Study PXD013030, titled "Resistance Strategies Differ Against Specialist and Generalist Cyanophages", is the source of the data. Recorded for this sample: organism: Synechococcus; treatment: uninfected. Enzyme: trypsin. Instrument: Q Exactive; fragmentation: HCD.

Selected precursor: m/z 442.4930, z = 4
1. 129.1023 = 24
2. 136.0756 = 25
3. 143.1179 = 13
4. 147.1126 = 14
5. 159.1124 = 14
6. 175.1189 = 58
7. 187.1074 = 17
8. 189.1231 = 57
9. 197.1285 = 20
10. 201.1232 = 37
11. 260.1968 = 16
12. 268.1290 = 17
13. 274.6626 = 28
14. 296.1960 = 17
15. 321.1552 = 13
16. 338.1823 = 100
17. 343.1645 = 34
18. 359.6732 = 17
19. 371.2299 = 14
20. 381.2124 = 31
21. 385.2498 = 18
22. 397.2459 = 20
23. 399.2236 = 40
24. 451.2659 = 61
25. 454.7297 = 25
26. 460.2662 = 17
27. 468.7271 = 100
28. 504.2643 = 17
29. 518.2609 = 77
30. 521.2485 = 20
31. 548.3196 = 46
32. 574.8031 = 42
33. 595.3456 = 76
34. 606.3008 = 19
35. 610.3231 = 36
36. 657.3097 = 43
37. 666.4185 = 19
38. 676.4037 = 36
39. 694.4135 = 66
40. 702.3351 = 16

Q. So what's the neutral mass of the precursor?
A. M = (m/z − 1.00728) × 4 = 1765.943 Da.

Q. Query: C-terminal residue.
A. R, that is, arginine.

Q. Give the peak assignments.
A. 175.1189 -> y1, 338.1823 -> y2, 451.2659 -> y3, 548.3196 -> y4, 274.6626 -> y4^2, 702.3351 -> b6, 468.7271 -> b8^2, 518.2609 -> b9^2, 574.8031 -> b10^2, 610.3231 -> b11^2, 321.1552 -> y2-NH3, 136.0756 -> imm Y

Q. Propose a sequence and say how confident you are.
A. AFHQAFPHVIAPLYR (99%)

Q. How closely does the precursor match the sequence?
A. Error in ppm: +0.7 (calculated m/z 442.4927).

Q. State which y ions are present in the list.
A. y1, y2, y3 and y4.